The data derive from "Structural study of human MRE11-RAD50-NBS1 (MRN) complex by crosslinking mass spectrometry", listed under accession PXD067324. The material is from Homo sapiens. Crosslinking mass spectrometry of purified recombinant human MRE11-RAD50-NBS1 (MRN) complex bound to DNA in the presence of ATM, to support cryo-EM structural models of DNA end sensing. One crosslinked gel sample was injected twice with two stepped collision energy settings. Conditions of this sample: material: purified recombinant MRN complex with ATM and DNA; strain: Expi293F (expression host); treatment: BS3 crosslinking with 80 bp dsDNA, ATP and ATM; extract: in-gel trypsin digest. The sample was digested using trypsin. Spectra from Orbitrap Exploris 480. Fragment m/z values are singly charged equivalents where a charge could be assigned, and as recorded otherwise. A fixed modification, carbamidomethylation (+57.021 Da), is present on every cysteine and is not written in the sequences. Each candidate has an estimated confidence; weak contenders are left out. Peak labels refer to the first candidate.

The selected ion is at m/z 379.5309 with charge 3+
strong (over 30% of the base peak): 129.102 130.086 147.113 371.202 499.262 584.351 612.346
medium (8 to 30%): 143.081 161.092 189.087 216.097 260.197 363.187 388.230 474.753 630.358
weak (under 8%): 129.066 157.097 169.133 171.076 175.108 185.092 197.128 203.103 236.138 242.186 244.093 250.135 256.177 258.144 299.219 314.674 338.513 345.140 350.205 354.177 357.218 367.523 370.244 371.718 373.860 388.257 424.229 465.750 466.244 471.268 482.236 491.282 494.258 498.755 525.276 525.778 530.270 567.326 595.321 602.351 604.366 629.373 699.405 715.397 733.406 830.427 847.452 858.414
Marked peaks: 147.11: y1; 363.19: y3; 491.28: y4; 604.37: y5; 733.41: y6; 847.45: y7; 424.23: y7++; 474.75: y8++; 525.28: y9++; 189.09: b2; 129.10: y1-H2O; 130.09: y1-NH3; 258.14: y2-H2O; 715.40: y6-H2O; 830.43: y7-NH3; 465.75: y8-H2O++; 466.24: y8-NH3++; 171.08: b2-H2O; 161.09: a2; 345.14: int TNE
ID: STTNELKSEK, probability 99%
Modifications: none | Molecular formula: C46H81N13O20 | Intensity explained: 40% | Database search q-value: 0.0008 | From protein: DNA repair protein RAD50 (RAD50, Q92878) | Neutral mass: 1135.571 Da | Residues the ladder does not order: S8-E9